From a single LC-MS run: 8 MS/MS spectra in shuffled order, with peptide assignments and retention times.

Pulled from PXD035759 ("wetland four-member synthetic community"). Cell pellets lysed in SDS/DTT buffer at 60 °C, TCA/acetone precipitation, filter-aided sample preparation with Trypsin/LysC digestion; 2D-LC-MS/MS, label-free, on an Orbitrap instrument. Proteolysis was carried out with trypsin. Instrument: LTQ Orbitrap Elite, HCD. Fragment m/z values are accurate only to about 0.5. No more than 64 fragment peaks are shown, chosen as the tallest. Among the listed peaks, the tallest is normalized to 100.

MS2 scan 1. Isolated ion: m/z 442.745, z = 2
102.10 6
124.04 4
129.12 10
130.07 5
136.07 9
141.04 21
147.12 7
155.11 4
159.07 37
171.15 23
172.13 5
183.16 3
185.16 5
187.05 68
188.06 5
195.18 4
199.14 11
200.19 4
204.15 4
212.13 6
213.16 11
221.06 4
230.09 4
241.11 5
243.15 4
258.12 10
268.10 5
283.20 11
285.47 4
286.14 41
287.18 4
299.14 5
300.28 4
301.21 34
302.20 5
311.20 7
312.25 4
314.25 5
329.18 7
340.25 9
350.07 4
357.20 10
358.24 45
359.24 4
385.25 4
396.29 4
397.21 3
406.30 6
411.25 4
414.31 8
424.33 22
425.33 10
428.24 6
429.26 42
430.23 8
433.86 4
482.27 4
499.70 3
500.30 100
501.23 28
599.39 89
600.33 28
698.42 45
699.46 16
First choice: GEVVAAGPGK
Estimated confidence: 99%
Explained peaks: {"500.30": "y6", "599.39": "y7", "187.05": "b2", "698.42": "y8", "358.24": "y4", "429.26": "y5", "286.14": "b3", "159.07": "a2", "301.21": "y3", "600.33": "y7 M+1", "501.23": "y6 M+1", "699.46": "y8 M+1", "283.20": "y3-H2O", "129.12": "y1-H2O", "357.20": "a4", "258.12": "a3", "340.25": "y4-H2O", "430.23": "y5 M+1", "414.31": "y9++", "147.12": "y1", "428.24": "a5", "268.10": "b3-H2O", "359.24": "y4 M+1", "411.25": "y5-H2O", "204.15": "y2", "482.27": "y6-H2O", "385.25": "b4"}
RT (min): 10.5

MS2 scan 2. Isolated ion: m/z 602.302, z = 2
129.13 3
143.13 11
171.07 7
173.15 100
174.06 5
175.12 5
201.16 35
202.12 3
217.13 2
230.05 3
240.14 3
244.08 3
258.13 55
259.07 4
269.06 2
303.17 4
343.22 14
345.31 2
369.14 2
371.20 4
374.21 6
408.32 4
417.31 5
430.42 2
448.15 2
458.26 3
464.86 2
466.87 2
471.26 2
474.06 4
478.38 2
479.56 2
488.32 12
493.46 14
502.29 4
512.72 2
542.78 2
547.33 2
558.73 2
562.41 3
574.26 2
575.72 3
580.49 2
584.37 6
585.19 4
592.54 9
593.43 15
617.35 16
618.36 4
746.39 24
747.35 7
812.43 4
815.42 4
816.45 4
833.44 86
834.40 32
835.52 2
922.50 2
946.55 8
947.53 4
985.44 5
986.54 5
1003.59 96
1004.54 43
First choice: SIGLSEENAQR
Estimated confidence: 99%
Explained peaks: {"173.15": "a2", "1003.59": "y9", "833.44": "y7", "258.13": "b3", "1004.54": "y9 M+1", "201.16": "b2", "834.40": "y7 M+1", "746.39": "y6", "617.35": "y5", "593.43": "precursor-H2O++", "493.46": "y9-H2O++", "343.22": "a4", "488.32": "y4", "946.55": "y8", "747.35": "y6 M+1", "374.21": "y3", "985.44": "y9-H2O", "175.12": "y1", "303.17": "y2", "371.20": "b4", "815.42": "y7-H2O", "947.53": "y8 M+1", "618.36": "y5 M+1", "502.29": "y9++", "812.43": "b8-H2O", "240.14": "b3-H2O", "458.26": "b5", "471.26": "y4-NH3"}
RT (min): 15.8

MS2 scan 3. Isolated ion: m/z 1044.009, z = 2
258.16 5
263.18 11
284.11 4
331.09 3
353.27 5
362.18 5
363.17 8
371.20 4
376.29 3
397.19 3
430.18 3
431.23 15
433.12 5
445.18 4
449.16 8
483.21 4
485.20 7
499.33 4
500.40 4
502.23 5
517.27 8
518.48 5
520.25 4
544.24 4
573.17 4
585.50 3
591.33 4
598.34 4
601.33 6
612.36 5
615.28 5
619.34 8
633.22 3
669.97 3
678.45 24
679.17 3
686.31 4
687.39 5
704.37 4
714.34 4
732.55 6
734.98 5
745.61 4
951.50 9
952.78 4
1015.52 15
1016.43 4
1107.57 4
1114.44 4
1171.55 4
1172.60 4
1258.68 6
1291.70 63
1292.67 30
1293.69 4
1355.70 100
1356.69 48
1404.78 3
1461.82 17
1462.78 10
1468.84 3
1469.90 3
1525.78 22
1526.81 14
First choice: FDVSIGLPSGVGGEM[Oxidation]YVSTR
Estimated confidence: 99%
Explained peaks: {"1355.70": "y13", "1356.69": "y13 M+1", "678.45": "y13++", "1525.78": "y15", "1015.52": "y9", "431.23": "b4-H2O", "1526.81": "y15 M+1", "263.18": "b2", "1462.78": "b15", "449.16": "b4", "619.34": "b6", "363.17": "y3", "601.33": "b6-H2O", "732.55": "b7", "1258.68": "y12", "734.98": "y14++", "362.18": "b3", "258.16": "y2-H2O", "1171.55": "y11", "1016.43": "y9 M+1", "704.37": "a7", "1172.60": "y11 M+1", "591.33": "a6", "1468.84": "y14", "1469.90": "y14 M+1"}
RT (min): 48.3

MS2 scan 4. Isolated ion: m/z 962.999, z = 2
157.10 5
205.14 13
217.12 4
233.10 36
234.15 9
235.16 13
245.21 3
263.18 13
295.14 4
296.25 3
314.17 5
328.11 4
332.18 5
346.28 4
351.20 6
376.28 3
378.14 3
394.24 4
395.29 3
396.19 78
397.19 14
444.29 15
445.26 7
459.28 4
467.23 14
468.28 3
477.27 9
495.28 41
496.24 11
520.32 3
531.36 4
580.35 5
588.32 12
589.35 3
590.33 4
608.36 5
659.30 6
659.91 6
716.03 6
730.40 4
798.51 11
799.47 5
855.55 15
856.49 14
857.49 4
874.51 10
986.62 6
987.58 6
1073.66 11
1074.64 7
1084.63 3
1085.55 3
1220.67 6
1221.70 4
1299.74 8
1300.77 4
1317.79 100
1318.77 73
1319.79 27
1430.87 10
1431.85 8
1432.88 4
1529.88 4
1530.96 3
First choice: TMYVIPFSMGPIGSPISK
Estimated confidence: 99%
Explained peaks: {"1317.79": "y13", "396.19": "b3", "1318.77": "y13 M+1", "495.28": "b4", "233.10": "b2", "444.29": "y4", "855.55": "y9", "467.23": "a4", "397.19": "b3 M+1", "205.14": "a2", "588.32": "y6", "496.24": "b4 M+1", "798.51": "y8", "1073.66": "y11", "1430.87": "y14", "234.15": "y2", "477.27": "b4-H2O", "1431.85": "y14 M+1", "1299.74": "y13-H2O", "1074.64": "y11 M+1", "659.30": "y13++", "986.62": "y10", "1220.67": "y12", "716.03": "y14++", "580.35": "a5", "799.47": "y8 M+1", "608.36": "b5", "590.33": "b5-H2O", "217.12": "y2-NH3", "1529.88": "y15", "1221.70": "y12 M+1", "531.36": "y5", "378.14": "b3-H2O", "1530.96": "y15 M+1", "589.35": "y6 M+1"}
RT (min): 51.5

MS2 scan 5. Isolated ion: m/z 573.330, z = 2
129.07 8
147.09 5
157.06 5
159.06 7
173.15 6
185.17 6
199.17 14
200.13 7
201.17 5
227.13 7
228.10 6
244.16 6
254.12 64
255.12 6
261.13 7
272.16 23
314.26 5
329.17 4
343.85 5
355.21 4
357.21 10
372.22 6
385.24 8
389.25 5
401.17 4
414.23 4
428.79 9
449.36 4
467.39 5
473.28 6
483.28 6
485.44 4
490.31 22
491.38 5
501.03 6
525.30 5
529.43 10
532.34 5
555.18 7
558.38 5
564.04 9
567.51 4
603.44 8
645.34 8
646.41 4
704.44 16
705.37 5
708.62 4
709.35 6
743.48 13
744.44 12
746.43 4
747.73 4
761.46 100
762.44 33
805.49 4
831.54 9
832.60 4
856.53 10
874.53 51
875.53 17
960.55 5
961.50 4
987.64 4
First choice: ASIIGTITQNK
Estimated confidence: 99%
Explained peaks: {"761.46": "y7", "254.12": "b3-H2O", "874.53": "y8", "762.44": "y7 M+1", "272.16": "b3", "490.31": "y4", "875.53": "y8 M+1", "704.44": "y6", "743.48": "y7-H2O", "357.21": "a4", "856.53": "y8-H2O", "428.79": "y8-H2O++", "129.07": "y1-H2O", "603.44": "y5", "385.24": "b4", "261.13": "y2", "159.06": "b2", "473.28": "y4-NH3", "147.09": "y1", "705.37": "y6 M+1", "525.30": "b6-H2O", "389.25": "y3", "491.38": "y4 M+1", "987.64": "y9"}
RT (min): 29.8

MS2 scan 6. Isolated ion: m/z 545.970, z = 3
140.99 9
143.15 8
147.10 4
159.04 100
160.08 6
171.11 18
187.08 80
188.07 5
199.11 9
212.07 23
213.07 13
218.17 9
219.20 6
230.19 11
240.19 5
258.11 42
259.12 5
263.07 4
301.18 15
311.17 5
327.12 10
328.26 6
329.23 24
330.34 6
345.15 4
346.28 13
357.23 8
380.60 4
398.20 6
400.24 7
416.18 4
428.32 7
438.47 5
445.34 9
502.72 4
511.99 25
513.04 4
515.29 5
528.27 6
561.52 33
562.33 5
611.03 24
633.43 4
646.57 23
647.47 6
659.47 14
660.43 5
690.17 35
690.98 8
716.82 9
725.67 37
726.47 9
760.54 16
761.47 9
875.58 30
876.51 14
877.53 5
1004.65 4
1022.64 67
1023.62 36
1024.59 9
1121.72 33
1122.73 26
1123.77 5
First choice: DAASAVVFDTLTVKAK
Estimated confidence: 99%
Explained peaks: {"159.04": "a2", "187.08": "b2", "1022.64": "y9", "258.11": "b3", "725.67": "y14++", "1023.62": "y9 M+1", "690.17": "y13++", "1121.72": "y10", "561.52": "y10++", "875.58": "y8", "1122.73": "y10 M+1", "511.99": "y9++", "611.03": "y11++", "329.23": "y3-NH3", "646.57": "y12++", "760.54": "y7", "659.47": "y6", "346.28": "y3", "230.19": "a3", "327.12": "b4-H2O", "218.17": "y2", "445.34": "y4", "428.32": "y4-NH3", "398.20": "b5-H2O", "515.29": "b6", "240.19": "b3-H2O", "438.47": "y8++", "660.43": "y6 M+1", "147.10": "y1", "416.18": "b5", "345.15": "b4", "1004.65": "y9-H2O"}
RT (min): 41.6

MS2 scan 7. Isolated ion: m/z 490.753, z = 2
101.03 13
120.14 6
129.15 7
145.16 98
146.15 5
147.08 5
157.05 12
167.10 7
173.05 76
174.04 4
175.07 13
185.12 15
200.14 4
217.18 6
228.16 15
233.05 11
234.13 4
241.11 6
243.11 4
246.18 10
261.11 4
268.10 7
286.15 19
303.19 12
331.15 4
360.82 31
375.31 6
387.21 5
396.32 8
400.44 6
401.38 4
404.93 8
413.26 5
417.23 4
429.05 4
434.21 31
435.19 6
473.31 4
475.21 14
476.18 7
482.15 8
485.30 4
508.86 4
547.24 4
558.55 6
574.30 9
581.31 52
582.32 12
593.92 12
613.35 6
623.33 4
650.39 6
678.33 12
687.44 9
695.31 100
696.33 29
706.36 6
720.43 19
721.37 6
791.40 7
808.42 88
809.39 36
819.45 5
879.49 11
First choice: TALNFMQR
Estimated confidence: 99%
Explained peaks: {"695.31": "y5", "145.16": "a2", "808.42": "y6", "173.05": "b2", "581.31": "y4", "809.39": "y6 M+1", "434.21": "y3", "696.33": "y5 M+1", "286.15": "b3", "175.07": "y1", "582.32": "y4 M+1", "157.05": "y1-H2O", "303.19": "y2", "678.33": "b6", "879.49": "y7", "791.40": "y6-NH3", "268.10": "b3-H2O", "435.19": "y3 M+1", "120.14": "F immonium", "547.24": "b5", "417.23": "y3-NH3"}
RT (min): 27.2

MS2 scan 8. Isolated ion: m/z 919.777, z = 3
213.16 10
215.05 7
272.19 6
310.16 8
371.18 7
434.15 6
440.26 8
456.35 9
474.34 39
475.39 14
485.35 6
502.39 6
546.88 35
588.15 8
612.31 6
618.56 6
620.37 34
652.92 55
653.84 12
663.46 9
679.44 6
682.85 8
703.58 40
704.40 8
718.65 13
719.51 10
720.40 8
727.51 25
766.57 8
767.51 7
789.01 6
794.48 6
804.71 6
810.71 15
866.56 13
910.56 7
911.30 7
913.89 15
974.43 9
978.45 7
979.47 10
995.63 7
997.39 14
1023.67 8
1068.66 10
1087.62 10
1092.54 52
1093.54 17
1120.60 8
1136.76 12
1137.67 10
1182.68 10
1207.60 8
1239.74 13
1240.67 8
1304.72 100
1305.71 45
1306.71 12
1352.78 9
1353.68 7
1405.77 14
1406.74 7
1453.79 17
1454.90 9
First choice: KQLDAYFMANGLTPDPDNSLANAYK
Estimated confidence: 99%
Explained peaks: {"1304.72": "y12", "652.92": "y12++", "1092.54": "y10", "1305.71": "y12 M+1", "703.58": "y13++", "546.88": "y10++", "620.37": "b11++", "727.51": "b13++", "1093.54": "y10 M+1", "1453.79": "b13", "913.89": "precursor-H2O+++", "1405.77": "y13", "866.56": "b7", "718.65": "b13-H2O++", "1239.74": "b11", "1182.68": "b10", "1068.66": "b9", "1087.62": "b20-H2O++", "1454.90": "b13 M+1", "1352.78": "b12", "1207.60": "y11", "766.57": "y7", "1240.67": "b11 M+1", "310.16": "y2", "1406.74": "y13 M+1", "995.63": "y9", "1353.68": "b12 M+1", "679.44": "y6", "485.35": "b4"}
RT (min): 50.6